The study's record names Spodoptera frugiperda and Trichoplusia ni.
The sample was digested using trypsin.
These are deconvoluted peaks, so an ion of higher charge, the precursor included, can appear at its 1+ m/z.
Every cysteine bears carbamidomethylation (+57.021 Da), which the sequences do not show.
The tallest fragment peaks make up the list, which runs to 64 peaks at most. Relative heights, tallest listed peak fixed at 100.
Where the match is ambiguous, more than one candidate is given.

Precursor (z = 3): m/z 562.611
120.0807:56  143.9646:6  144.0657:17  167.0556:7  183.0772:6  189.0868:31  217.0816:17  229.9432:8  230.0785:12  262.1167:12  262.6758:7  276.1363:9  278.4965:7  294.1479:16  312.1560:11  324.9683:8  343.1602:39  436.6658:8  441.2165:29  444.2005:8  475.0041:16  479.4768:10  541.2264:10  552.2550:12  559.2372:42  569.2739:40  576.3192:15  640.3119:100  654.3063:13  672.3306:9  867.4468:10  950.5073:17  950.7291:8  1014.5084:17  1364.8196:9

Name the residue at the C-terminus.
Lysine (K)

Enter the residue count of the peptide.
Length: 14 residues.

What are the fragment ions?
294.1479 y2 | 441.2165 y3 | 569.2739 y4 | 640.3119 y5 | 867.4468 y7 | 1014.5084 y8 | 217.0816 b2 | 559.2372 b5 | 276.1363 y2-H2O | 950.5073 y8-CH4SO | 312.1560 b3-H2O | 541.2264 b5-H2O | 654.3063 b6-H2O | 189.0868 a2 | 230.0785 internal ND | 262.1167 internal FN | 343.1602 internal LND | 120.0807 immonium F

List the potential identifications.
DTLNDIFNLAQFM[Oxidation]K
Confidence in the match: 99%

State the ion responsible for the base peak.
Ion: y5. m/z: 640.3119. Corresponds to the last 5 residues (AQFMK), charge 1+.

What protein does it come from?
Beta-galactosidase (LOC113504558, A0A7E5WQU6, Trichoplusia ni), residues 2621 to 2634.

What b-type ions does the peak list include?
b2 and b5.